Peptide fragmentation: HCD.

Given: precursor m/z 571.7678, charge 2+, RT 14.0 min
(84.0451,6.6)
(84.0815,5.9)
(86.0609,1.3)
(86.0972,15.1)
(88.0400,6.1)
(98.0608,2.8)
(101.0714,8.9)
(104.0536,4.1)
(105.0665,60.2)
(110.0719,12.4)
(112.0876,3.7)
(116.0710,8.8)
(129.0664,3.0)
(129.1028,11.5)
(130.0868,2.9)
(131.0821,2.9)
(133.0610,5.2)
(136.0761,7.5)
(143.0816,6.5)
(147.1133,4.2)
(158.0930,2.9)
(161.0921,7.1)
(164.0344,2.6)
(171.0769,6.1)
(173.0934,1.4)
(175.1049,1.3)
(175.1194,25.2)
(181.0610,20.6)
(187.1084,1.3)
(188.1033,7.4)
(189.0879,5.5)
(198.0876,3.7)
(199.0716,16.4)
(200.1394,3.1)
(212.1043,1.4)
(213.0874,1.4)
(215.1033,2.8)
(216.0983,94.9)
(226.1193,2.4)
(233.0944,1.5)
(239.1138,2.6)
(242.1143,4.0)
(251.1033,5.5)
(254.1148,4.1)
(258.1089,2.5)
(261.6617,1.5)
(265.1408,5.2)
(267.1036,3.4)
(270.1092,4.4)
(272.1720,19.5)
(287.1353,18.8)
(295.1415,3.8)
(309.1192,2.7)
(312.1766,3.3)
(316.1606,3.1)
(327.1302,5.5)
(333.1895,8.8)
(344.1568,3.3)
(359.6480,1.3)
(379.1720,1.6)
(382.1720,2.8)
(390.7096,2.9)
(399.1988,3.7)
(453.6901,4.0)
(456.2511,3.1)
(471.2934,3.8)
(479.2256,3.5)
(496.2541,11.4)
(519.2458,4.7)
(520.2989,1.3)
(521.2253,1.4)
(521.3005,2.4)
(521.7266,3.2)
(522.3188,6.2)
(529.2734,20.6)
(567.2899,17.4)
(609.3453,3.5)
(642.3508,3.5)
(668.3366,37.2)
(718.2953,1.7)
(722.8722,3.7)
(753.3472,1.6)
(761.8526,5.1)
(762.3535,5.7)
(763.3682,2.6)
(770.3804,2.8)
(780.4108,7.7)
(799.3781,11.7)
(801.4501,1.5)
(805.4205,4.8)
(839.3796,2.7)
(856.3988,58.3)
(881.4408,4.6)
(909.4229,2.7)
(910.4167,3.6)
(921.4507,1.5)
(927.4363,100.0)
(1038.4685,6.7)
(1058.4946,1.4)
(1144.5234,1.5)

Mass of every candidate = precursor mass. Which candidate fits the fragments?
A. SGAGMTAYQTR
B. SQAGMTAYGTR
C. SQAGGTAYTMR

B

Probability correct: 99%
Fragment assignments:
84.0451 → imm(Q-NH3)
101.0714 → imm(Q)
104.0536 → imm(M)
112.0876 → imm(R-NH3)
129.0664 → int AG
136.0761 → imm(Y)
158.0930 → y1-NH3+
173.0934 → int TA
175.1194 → y1+
188.1033 → a2+
198.0876 → b2-H2O+
199.0716 → b2-NH3+
216.0983 → b2+
233.0944 → int MT
270.1092 → b3-NH3+
287.1353 → b3+
316.1606 → y3-NH3+
327.1302 → b4-NH3+
333.1895 → y3+
344.1568 → b4+
479.2256 → y4-NH3+
496.2541 → y4+
519.2458 → y10-H2O++
567.2899 → y5+
668.3366 → y6+
799.3781 → y7+
839.3796 → y8-NH3+
856.3988 → y8+
909.4229 → y9-H2O+
910.4167 → y9-NH3+
927.4363 → y9+
1038.4685 → y10-NH3+